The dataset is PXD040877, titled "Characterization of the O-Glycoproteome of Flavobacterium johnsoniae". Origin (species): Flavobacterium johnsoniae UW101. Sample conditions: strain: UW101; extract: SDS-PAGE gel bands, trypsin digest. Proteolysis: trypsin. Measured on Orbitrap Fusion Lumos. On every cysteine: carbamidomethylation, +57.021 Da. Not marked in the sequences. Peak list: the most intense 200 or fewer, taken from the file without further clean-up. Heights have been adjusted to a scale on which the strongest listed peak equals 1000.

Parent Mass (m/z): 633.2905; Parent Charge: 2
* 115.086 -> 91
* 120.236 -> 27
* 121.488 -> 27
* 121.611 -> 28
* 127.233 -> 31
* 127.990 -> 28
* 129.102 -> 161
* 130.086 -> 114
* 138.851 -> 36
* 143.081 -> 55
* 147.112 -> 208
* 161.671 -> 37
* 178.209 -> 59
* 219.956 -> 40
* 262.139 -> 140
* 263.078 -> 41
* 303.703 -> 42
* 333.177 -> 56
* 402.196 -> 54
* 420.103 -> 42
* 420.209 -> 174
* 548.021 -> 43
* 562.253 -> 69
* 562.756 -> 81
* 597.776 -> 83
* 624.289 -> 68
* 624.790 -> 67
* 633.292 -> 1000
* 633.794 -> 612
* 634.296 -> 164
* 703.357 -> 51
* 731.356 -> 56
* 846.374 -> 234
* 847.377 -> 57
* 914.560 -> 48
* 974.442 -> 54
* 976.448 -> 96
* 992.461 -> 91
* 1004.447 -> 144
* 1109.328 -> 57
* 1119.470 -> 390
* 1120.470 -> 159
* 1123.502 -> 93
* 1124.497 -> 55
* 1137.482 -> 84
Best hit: AAMSDRVDSADK
Confidence: very high
Modifications: none; Calculated mass: 1264.5718 Da; Intensity explained: 87%; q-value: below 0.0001
Ion assignments: 115.09 a2, 129.10 y1-H2O, 130.09 y1-NH3, 143.08 b2, 147.11 y1, 262.14 y2, 333.18 y3, 402.20 y4-H2O, 420.21 y4, 562.25 y10++, 562.76 y10++ M+1, 597.78 y11++, 624.29 prec-H2O++, 624.79 prec-H2O++ M+1, 633.29 prec++, 633.79 prec++ M+1, 634.30 prec++ M+2, 703.36 a7, 731.36 b7, 846.37 b8, 847.38 b8 M+1, 974.44 y9-H2O, 976.45 a10, 992.46 y9, 1004.45 b10, 1119.47 b11, 1120.47 b11 M+1, 1123.50 y10, 1124.50 y10 M+1